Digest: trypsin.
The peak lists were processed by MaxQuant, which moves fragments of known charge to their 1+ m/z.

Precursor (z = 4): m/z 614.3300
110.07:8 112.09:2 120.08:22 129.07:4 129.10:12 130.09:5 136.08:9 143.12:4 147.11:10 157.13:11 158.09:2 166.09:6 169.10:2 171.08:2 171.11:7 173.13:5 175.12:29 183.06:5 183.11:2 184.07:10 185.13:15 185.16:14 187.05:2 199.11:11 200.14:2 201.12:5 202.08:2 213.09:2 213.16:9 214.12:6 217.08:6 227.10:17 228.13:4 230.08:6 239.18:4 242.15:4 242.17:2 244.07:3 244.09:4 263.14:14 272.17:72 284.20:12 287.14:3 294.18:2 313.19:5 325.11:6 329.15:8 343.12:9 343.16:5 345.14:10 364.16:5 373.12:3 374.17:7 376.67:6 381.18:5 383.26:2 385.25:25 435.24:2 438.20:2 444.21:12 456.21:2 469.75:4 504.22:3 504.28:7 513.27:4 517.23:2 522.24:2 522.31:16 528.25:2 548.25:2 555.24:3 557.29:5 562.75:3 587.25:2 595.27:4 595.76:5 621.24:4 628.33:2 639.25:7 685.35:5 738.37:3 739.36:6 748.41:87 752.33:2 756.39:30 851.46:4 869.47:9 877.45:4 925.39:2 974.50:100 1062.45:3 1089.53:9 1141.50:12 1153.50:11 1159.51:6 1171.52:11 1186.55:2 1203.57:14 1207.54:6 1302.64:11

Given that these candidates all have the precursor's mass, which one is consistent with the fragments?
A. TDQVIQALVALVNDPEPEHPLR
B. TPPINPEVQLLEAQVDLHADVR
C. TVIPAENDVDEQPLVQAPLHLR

Option A. For the b and y ions, the match counts are 16 for A, 2 for B and 2 for C.

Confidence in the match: confident, 99%
Annotation:
y1+: 175.12
y3+: 385.25
y4+: 522.31
y6+: 748.41
y7+: 877.45
y8+: 974.50
y9+: 1089.53
y10+: 1203.57
y11+: 1302.64
b2+: 217.08
b3+: 345.14
b4+: 444.21
b5+: 557.29
b6+: 685.35
b7+: 756.39
b8+: 869.47
y1-NH3+: 158.09
y10-NH3+: 1186.55
b7-H2O+: 738.37
b7-NH3+: 739.36
b8-H2O+: 851.46
internal-VA-CO: 143.12
internal-AL-CO: 157.13
internal-VA: 171.11
internal-AL: 185.13
internal-VI-CO: 185.16
internal-PE-CO: 199.11
internal-QV-CO: 200.14
internal-ND-CO: 202.08
internal-DP: 213.09
internal-VI: 213.16
internal-VN: 214.12
internal-PE: 227.10
internal-QV: 228.13
internal-ND: 230.08
internal-IQ: 242.15
internal-DQ: 244.09
internal-ALV: 284.20
internal-IQA: 313.19
internal-VND: 329.15
internal-DQV: 343.16
internal-PEH: 364.16
H immonium: 110.07
R-NH3 immonium: 112.09